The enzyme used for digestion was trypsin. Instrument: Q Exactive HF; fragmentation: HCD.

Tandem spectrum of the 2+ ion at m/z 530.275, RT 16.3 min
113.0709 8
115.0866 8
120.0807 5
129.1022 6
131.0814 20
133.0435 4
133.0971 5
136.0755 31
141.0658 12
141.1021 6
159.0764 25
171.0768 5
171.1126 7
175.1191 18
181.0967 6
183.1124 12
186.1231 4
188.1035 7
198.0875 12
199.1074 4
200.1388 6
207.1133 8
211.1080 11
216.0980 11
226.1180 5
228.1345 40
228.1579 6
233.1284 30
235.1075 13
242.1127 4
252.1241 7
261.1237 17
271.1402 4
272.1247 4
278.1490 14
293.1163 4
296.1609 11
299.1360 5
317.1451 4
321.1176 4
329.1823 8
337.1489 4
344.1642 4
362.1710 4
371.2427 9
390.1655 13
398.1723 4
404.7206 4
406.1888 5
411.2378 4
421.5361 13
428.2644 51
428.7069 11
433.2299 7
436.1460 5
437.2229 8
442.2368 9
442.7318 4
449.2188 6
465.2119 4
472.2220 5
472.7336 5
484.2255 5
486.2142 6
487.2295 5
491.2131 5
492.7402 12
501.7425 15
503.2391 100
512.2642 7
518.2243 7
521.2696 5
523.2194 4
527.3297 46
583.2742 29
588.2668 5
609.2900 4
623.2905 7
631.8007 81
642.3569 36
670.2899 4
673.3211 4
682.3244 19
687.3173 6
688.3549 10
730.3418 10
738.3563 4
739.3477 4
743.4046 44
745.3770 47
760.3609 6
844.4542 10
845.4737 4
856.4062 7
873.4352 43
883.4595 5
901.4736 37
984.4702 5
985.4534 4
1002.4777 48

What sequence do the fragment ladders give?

Precursor (2+) at m/z 530.275: neutral mass 1058.535 Da.

From a start of water plus a proton (19.018), the y ions read from the C-terminal end:
y1 175.1191: +156.1013 = R
y3 371.2427: +196.1236 = a gap consistent with P + V
y4 428.2644: +57.0217 = G
y5 527.3297: +99.0653 = V
y6 642.3569: +115.0272 = D
y7 743.4046: +101.0477 = T
y8 844.4542: +101.0496 = T
y9 901.4736: +57.0194 = G
The last y ion falls 158.07 short of MH+, which corresponds to a gap consistent with A + S, or G + T

Start at 1.007 (a proton) and follow the b series from the N-terminus:
b2 159.0764: +158.0691 = a gap consistent with A + S, or G + T
b3 216.0980: +57.0216 = G
b4 317.1451: +101.0471 = T

So far the sequence reads [gap 158.0691]GTTDVG[gap 196.1236]R, with masses in place of the unread parts.

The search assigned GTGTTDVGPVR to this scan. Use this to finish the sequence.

The gap of 158.0691 is GT, calculated 158.069.
The gap of 196.1236 is PV, calculated 196.121.
The peptide's calculated mass is 1058.536 Da.

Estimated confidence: almost certain
Ions assigned: 175.1191 (y1); 371.2427 (y3); 428.2644 (y4); 527.3297 (y5); 642.3569 (y6); 743.4046 (y7); 844.4542 (y8); 901.4736 (y9); 159.0764 (b2); 216.0980 (b3); 317.1451 (b4); 411.2378 (y4-NH3); 883.4595 (y9-H2O); 442.2368 (y9-H2O(2+)); 442.7318 (y9-NH3(2+)); 141.0658 (b2-H2O); 198.0875 (b3-H2O); 299.1360 (b4-H2O); 131.0814 (a2); 188.1035 (a3); 521.2696 (precursor-H2O(2+)); 272.1247 (internal DVG)